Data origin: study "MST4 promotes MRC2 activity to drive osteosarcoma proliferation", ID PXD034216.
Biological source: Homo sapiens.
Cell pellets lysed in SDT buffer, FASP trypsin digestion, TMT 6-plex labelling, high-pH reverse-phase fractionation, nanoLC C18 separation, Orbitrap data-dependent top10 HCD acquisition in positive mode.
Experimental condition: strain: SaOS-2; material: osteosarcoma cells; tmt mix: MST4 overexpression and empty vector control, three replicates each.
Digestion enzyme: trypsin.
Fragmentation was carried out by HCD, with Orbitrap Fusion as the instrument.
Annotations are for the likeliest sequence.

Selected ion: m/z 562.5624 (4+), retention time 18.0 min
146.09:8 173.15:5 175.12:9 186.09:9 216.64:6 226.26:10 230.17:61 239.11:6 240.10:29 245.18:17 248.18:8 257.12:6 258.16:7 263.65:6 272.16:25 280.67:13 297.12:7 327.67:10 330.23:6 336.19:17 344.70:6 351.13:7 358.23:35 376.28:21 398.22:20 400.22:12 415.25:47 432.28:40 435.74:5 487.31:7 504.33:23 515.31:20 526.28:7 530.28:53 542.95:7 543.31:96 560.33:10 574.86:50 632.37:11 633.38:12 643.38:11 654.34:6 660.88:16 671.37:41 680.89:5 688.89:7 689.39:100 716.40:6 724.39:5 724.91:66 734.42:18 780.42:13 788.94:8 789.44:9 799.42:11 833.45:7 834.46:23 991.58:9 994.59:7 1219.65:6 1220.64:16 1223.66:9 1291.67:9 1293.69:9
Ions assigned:
mz,ion
376.28,y_1
504.33,y_2
633.38,y_3
734.42,y_4
574.86,y_6++
632.37,y_7++
660.88,y_8++
689.39,y_9++
724.91,y_10++
788.94,y_11++
358.23,b_1
415.25,b_2
543.31,b_3
671.37,b_4
799.42,b_5
487.31,y_2-NH3
780.42,y_11-NH3++
398.22,b_2-NH3
526.28,b_3-NH3
654.34,b_4-NH3
330.23,a_1
515.31,a_3
186.09,int. GQ
257.12,int. QQ
230.17,whole tag
789.44,y_11++ M+1
Putative peptide: (tmt)-QGQQQAGGDGK(tmt)TEQK(tmt)
Match confidence: 99%
Mods: a TMT 6/10/11-plex tag on the N-terminus, a TMT 6/10/11-plex tag on K11 and a TMT 6/10/11-plex tag on K15
Molecular formula: C85[13C]12H162N25[15N]3O32
Theoretical neutral mass: 2246.2224 Da
Backbone bonds with an ion: 13 of 14
Protein match: Isoform 2 of Heterogeneous nuclear ribonucleoprotein U (HNRNPU, Q00839-2)
Precursor neutral mass: 2246.220 Da